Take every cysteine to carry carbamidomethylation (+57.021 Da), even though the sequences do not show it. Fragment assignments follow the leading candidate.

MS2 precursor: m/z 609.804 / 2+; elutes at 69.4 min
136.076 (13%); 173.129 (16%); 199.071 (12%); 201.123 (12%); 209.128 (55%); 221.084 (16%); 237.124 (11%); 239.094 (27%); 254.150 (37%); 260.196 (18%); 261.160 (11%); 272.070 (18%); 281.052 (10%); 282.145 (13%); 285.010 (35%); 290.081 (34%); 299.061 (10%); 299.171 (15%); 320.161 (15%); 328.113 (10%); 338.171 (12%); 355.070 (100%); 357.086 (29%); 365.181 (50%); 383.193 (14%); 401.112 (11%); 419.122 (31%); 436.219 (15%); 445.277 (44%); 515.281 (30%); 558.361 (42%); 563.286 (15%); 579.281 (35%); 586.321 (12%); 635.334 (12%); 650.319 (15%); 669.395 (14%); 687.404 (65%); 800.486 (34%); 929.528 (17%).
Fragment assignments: 260.20 is y2; 445.28 is y4; 558.36 is y5; 687.40 is y6; 800.49 is y7; 929.53 is y8; 290.08 is b2; 419.12 is b3; 669.40 is y6-H2O; 272.07 is b2-H2O; 401.11 is b3-H2O; 299.17 is internal IGQ
Best hit: (+27.99)-TCEIEIGQLK, 0.85; another sequence or form, 0.15
PTMs: formylation on the N-terminus
Intensity explained: 35%
Source protein: Titin (Ttn, A2ASS6)
Taxon: Mus musculus
Precursor neutral mass: 1217.593 Da
Residues the ladder does not order: T1-C2, G7-Q8, L9-K10

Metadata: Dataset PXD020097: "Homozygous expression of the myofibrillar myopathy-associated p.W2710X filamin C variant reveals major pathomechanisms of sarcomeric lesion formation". organism=Mus musculus. Conditions of this sample: material: soleus muscle fiber sarcoplasm, laser-microdissected; extract: tryptic digest. Protease used: trypsin. Acquisition was done on Q Exactive.